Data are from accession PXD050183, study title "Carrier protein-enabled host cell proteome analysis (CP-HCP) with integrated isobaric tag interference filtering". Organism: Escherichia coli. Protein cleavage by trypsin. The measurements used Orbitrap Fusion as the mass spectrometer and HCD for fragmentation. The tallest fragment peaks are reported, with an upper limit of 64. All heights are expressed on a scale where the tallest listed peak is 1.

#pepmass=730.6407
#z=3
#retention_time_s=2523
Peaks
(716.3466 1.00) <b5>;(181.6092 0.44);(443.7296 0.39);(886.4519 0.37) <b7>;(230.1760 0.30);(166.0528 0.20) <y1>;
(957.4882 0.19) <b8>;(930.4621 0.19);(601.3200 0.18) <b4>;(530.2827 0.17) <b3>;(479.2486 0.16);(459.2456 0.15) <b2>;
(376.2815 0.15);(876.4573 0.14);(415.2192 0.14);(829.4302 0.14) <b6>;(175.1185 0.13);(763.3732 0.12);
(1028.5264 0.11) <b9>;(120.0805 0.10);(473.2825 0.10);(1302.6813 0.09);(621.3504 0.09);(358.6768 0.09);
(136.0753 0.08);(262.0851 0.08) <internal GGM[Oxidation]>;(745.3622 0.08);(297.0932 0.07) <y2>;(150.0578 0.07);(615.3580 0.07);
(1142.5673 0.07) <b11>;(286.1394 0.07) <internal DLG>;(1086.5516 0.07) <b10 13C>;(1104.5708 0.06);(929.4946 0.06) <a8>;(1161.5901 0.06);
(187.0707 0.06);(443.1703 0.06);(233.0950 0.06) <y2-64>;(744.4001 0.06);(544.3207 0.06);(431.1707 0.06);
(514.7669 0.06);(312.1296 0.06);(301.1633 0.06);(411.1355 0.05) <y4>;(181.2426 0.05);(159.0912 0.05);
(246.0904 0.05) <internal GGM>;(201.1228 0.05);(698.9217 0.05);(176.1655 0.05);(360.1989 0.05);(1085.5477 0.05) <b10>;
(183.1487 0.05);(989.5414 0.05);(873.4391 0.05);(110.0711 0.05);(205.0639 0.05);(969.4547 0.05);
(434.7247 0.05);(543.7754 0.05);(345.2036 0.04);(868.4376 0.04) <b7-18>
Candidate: [TMT6plex]-NDAADLGAAGGM[Oxidation]GGMGGMGGMM[Oxidation] (25%); or [TMT6plex]-NDAADLGAAGGMGGMGGM[Oxidation]GGMM[Oxidation] (25%); or [TMT6plex]-NDAADLGAAGGMGGM[Oxidation]GGMGGMM[Oxidation] (25%); or [TMT6plex]-NDAADLGAAGGM[Oxidation]GGMGGMGGM[Oxidation]M (5%)
Protein: Chaperonin GroEL (groEL, P0A6F7)
Residues: 527-548
Organism: Escherichia coli
Observed mass: 2188.900 Da